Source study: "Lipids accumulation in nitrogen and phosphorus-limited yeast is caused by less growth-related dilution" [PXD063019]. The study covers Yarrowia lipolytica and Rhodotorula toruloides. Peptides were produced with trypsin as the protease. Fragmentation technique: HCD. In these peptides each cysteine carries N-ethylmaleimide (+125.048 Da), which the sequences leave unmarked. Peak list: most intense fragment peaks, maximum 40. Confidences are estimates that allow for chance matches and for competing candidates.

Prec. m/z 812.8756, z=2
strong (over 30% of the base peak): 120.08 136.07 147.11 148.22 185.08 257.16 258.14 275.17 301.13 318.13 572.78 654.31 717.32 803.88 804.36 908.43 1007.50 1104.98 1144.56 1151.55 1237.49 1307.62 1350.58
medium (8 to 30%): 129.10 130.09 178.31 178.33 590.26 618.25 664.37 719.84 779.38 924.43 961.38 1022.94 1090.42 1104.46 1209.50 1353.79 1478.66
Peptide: WMYHVEDEFIQK
Estimated confidence: very strong, 99%
PTMs: none
Elemental formula: C76H105N17O21S
Monoisotopic mass: 1623.7392 Da
Error: -1.5 ppm
Intensity explained: 75%
Observed mass: 1623.737 Da
Residues whose order the peaks leave open: none
Interpreted peaks: 147.11: y1; 275.17: y2; 664.37: y5; 779.38: y6; 908.43: y7; 1007.50: y8; 1144.56: y9; 572.78: y9++; 1307.62: y10; 654.31: y10++; 719.84: y11++; 318.13: b2; 618.25: b4; 717.32: b5; 961.38: b7; 1090.42: b8; 1237.49: b9; 1350.58: b10; 1478.66: b11; 129.10: y1-H2O; 130.09: y1-NH3; 257.16: y2-H2O; 258.14: y2-NH3; 1209.50: a9; 803.88: precursor-H2O++; 804.36: precursor-NH3++; 301.13: internal YH; 120.08: imm. F; 136.07: imm. Y